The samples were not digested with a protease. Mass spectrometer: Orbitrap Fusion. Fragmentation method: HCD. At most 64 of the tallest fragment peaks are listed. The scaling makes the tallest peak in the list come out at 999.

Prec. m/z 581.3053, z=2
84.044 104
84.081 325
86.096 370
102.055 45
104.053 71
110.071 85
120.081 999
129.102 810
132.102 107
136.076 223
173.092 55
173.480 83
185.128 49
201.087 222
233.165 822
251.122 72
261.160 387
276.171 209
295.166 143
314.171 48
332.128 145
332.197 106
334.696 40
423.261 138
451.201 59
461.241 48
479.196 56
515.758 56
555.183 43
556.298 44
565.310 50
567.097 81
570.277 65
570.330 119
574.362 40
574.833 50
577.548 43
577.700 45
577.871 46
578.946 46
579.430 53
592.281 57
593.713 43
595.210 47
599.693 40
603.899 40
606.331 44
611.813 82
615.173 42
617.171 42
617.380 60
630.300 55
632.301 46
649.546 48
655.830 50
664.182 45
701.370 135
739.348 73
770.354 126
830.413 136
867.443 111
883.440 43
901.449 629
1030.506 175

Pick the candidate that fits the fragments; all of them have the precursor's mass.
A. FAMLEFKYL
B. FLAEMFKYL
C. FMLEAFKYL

FLAEMFKYL, choice B. Count of matched b and y ions: 9 for A, 15 for B and 9 for C.

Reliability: 99%
Explained peaks:
* 132.102 = y1
* 295.166 = y2
* 423.261 = y3
* 570.330 = y4
* 701.370 = y5
* 830.413 = y6
* 901.449 = y7
* 261.160 = b2
* 332.197 = b3
* 461.241 = b4
* 592.281 = b5
* 739.348 = b6
* 867.443 = b7
* 1030.506 = b8
* 515.758 = b8(2+)
* 883.440 = y7-H2O
* 233.165 = a2
* 173.092 = int AE-CO
* 185.128 = int LA
* 201.087 = int AE
* 276.171 = int FK
* 314.171 = int LAE
* 332.128 = int AEM
* 479.196 = int AEMF
* 570.277 = int MFKY
* 84.044 = imm. E-H2O
* 84.081 = imm. K-NH3
* 86.096 = imm. L/I
* 102.055 = imm. E
* 104.053 = imm. M
* 120.081 = imm. F
* 136.076 = imm. Y